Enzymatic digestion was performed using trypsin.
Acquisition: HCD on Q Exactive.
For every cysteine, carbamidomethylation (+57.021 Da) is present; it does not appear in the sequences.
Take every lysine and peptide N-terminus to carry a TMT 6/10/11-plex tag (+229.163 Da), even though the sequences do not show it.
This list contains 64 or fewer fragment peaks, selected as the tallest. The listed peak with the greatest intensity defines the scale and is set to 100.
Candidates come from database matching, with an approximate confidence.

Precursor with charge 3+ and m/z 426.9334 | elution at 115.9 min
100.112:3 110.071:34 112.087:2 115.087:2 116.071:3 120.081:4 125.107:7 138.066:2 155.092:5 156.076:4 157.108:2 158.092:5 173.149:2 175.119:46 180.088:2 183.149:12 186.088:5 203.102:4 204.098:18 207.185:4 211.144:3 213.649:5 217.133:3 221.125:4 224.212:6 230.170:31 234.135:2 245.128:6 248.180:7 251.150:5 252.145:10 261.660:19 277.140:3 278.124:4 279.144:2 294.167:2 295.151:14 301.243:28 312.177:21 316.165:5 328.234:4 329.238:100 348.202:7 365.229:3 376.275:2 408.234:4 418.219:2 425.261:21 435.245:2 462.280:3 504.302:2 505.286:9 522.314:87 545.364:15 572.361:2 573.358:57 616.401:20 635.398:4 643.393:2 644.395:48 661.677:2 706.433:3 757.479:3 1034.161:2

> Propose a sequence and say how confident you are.
1) VPFALPLHR	confident

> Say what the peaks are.
175.119 (y1), 312.177 (y2), 425.261 (y3), 522.314 (y4), 261.660 (y4 2+), 635.398 (y5), 706.433 (y6), 329.238 (b1), 573.358 (b3), 644.395 (b4), 757.479 (b5), 157.108 (y1-H2O), 158.092 (y1-NH3), 294.167 (y2-H2O), 295.151 (y2-NH3), 408.234 (y3-NH3), 504.302 (y4-H2O), 505.286 (y4-NH3), 301.243 (a1), 545.364 (a3), 616.401 (a4), 183.149 (int(LP-CO)), 211.144 (int(LP)), 217.133 (int(PF-CO)), 245.128 (int(PF)), 251.150 (int(LH)), 316.165 (int(PFA)), 348.202 (int(PLH)), 110.071 (immonium H), 112.087 (immonium R-NH3), 120.081 (immonium F), 230.170 (cleaved tag)

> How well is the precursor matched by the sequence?
Computed m/z 426.9343, giving -2.1 ppm error.

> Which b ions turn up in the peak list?
b1, b3, b4 and b5.